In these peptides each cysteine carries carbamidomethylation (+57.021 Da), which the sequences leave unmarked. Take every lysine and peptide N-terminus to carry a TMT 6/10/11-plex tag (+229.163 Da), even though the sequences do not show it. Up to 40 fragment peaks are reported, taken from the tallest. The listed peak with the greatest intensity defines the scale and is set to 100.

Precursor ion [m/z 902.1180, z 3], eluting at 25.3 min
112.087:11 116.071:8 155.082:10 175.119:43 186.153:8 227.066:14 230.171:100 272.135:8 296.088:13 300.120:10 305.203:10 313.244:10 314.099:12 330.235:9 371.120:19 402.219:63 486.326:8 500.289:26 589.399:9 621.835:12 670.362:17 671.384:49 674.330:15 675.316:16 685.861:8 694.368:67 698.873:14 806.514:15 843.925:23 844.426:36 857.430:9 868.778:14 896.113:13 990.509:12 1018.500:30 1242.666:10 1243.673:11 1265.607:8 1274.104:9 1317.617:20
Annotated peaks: no assignments
Peptide candidates: no reliable match
Precursor neutral mass: 2703.332 Da

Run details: Sampled organism(s): Mus musculus. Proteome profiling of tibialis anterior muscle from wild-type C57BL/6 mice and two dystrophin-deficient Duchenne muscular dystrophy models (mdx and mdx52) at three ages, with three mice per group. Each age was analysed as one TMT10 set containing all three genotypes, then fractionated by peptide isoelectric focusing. Recorded for this sample: strain: C57BL/6 background; material: tibialis anterior muscle; health: mixed: healthy and Duchenne muscular dystrophy models; time: 16 weeks of age; multiplexed genotypes: wild type, mdx, mdx52 (3 mice each); fraction: IEF fraction 54. Enzymatic digestion was performed using trypsin. How were the spectra acquired? On Q Exactive, using HCD.